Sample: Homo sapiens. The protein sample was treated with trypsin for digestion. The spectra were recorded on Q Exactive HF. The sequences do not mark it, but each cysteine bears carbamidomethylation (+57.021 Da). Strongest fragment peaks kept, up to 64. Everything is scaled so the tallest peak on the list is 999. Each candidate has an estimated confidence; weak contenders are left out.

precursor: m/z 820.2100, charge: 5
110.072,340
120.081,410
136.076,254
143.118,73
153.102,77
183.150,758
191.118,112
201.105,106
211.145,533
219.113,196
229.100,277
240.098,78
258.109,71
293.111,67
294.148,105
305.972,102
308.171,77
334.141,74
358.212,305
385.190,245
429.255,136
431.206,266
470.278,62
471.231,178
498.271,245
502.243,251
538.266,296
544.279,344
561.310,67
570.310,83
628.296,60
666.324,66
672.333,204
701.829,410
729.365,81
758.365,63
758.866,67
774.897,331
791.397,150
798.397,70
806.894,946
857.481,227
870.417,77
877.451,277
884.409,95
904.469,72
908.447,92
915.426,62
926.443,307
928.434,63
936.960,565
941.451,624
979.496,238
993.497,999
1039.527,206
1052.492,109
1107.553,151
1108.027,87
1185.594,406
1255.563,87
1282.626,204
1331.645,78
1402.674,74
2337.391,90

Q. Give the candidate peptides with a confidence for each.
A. AFITHGGANGIYEAIYHGIPM(ox)VGVPLFADQPDNIAHM(ox)K
Est. probability: 0.99
Other candidates: none found

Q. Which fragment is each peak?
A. {"110.072": "immonium H", "120.081": "immonium F", "136.076": "immonium Y", "183.150": "internal IP-CO", "191.118": "a2", "201.105": "b2-H2O", "211.145": "internal IP", "219.113": "b2", "293.111": "internal YE", "294.148": "y2", "308.171": "y5^2+", "334.141": "internal FAD", "358.212": "internal PLF", "431.206": "y3", "471.231": "y8^2+", "502.243": "y4", "538.266": "y14^3+", "544.279": "internal PLFAD", "570.310": "b5", "628.296": "y11^2+", "666.324": "b13^2+", "672.333": "y18^3+", "701.829": "b14^2+", "729.365": "y6", "758.365": "y13^2+", "758.866": "y13^2+ M+1", "774.897": "y14-CH4SO^2+", "806.894": "y14^2+", "877.451": "y8-CH4SO", "908.447": "b17^2+", "926.443": "b10", "928.434": "b18-NH3^2+", "936.960": "b18^2+", "941.451": "y8", "993.497": "b19^2+", "1039.527": "b11", "1052.492": "y9-NH3", "1255.563": "y11", "1282.626": "b25-H2O^2+", "1331.645": "b13", "1402.674": "b14"}